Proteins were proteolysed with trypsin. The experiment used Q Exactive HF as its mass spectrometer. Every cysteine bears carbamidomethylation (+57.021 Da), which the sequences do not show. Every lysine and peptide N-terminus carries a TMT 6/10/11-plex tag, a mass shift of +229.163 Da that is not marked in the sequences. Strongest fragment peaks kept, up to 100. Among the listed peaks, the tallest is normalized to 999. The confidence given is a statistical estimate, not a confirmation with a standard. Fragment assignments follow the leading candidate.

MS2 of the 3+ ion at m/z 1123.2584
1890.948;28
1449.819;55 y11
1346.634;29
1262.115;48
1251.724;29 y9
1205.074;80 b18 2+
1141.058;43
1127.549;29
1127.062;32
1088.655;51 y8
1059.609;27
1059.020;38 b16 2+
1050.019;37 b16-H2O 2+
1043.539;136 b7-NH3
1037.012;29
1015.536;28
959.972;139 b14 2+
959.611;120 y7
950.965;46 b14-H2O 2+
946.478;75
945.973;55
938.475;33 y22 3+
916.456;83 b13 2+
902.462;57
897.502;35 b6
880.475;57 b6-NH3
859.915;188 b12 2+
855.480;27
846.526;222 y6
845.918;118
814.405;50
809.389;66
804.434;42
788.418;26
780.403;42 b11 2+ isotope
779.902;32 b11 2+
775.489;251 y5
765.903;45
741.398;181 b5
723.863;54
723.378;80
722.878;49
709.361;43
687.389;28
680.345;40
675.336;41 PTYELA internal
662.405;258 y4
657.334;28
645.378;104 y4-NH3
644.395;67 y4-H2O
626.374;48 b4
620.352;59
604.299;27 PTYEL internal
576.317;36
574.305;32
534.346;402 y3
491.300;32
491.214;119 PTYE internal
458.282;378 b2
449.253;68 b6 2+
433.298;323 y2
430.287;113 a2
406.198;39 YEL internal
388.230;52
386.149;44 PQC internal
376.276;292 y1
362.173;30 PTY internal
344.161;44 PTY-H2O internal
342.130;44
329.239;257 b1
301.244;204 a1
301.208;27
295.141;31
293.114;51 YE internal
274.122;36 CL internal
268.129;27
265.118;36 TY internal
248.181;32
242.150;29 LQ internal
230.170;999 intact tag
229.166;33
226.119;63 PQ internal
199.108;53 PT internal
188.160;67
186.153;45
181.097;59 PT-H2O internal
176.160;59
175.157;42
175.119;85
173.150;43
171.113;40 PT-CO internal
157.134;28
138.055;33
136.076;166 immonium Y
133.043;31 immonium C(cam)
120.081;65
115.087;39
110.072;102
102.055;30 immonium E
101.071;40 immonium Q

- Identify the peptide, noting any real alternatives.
  VEPADRYPQCLCLSPTYELALQTGK
Certainty: 0.99
Other possibilities: nothing close